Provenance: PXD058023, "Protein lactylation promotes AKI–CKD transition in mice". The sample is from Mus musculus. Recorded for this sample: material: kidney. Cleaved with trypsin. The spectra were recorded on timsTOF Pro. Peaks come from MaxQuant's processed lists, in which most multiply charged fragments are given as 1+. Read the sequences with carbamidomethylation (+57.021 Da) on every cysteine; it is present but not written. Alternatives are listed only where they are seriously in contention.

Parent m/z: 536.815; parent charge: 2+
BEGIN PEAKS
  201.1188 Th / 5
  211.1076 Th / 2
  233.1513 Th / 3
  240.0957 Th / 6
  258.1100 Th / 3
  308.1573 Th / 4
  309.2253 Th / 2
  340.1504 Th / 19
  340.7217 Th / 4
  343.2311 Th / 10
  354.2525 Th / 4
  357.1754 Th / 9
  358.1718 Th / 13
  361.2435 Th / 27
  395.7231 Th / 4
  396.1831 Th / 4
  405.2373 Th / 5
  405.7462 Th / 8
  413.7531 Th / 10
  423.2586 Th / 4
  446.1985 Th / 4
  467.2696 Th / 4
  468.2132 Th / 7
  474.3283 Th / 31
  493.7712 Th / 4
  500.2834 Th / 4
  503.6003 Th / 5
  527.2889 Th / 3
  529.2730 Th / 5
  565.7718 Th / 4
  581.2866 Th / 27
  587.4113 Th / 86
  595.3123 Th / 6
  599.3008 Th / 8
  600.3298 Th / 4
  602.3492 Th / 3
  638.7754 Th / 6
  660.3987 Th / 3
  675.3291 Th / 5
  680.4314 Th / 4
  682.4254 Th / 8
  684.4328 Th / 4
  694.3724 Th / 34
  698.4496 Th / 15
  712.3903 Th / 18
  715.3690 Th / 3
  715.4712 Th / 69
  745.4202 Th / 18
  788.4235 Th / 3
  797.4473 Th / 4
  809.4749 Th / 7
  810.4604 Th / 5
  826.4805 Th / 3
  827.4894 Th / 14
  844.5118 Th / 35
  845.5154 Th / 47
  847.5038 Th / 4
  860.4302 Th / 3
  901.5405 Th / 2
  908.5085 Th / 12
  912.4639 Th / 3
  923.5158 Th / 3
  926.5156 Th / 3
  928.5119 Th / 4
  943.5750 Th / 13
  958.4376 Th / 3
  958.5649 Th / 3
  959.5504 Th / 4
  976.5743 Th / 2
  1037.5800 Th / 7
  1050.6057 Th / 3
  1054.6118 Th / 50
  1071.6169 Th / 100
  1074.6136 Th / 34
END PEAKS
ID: EVEQLIK(hib)K
Estimated confidence: 90%
Also possible: none in contention
Mods: hydroxyisobutyrylation on K7
Formula: C48H85N11O16
Monoisotopic mass: 1071.6176 Da
Matched intensity: 50%
Cleavages seen: 7 of 7
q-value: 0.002
Taxon: Mus musculus
Measured neutral mass: 1071.615 Da
Order not fixed by the main ion series: none
Interpreted peaks: 361.2435 [y2], 474.3283 [y3], 587.4113 [y4], 715.4712 [y5], 844.5118 [y6], 943.5750 [y7], 599.3008 [b5], 712.3903 [b6], 926.5156 [b7], 343.2311 [y2-H2O], 698.4496 [y5-NH3], 827.4894 [y6-NH3], 413.7531 [y6-H2O 2+], 211.1076 [b2-H2O], 340.1504 [b3-H2O], 468.2132 [b4-H2O], 581.2866 [b5-H2O], 694.3724 [b6-H2O], 908.5085 [b7-H2O], 240.0957 [internal EQ-H2O], 258.1100 [internal EQ], 357.1754 [internal VEQ]